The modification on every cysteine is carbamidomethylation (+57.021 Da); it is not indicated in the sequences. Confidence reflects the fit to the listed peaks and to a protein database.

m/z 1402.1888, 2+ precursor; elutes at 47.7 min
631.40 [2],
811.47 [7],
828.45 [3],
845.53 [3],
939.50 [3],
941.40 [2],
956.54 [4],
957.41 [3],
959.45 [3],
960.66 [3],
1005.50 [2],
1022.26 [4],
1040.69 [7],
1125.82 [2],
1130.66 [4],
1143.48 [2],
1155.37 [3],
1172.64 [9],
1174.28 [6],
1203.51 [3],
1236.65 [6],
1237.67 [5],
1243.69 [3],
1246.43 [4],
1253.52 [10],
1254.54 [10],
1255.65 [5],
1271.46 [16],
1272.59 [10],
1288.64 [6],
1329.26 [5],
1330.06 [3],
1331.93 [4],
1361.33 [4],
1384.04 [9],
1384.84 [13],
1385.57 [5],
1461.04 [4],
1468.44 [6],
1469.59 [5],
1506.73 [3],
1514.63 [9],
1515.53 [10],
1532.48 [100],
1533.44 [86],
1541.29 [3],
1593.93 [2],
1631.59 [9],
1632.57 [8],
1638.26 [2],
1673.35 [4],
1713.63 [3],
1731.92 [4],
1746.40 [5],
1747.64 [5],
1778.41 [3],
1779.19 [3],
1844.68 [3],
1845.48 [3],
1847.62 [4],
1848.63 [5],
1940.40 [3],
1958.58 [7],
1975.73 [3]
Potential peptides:
1) QLAGSELEQTDVPM[+15.9949]GTGLDDVLETIR: 90%
Modified residues: oxidation on M14; Theoretical neutral mass: 2802.3593 Da; Explained intensity: 59%; Bonds covered: 5 of 25; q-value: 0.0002; Residues whose order the peaks leave open: Q1-E8, T10-D11, P13-M14, G15-R26
Identified fragments:
y(14): 1532.48
y(14) isotope: 1533.44
b(12): 1271.46
b(12)-H2O: 1253.52
b(12) isotope: 1272.59
b(14): 1515.53
y(14)-H2O: 1514.63
y(15): 1631.59
b(11): 1172.64
y(15) isotope: 1632.57
y(12): 1288.64
y(17) isotope: 1848.63
y(17): 1847.62
b(11)-NH3: 1155.37
y(18): 1975.73
b(17)-NH3: 1713.63

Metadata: The sample comes from Rattus norvegicus. Sample conditions: strain: Brown Norway; material: retina. The protease used was trypsin. The spectra were recorded on LTQ Orbitrap Velos. Expect fragment mass errors of up to 0.5 m/z.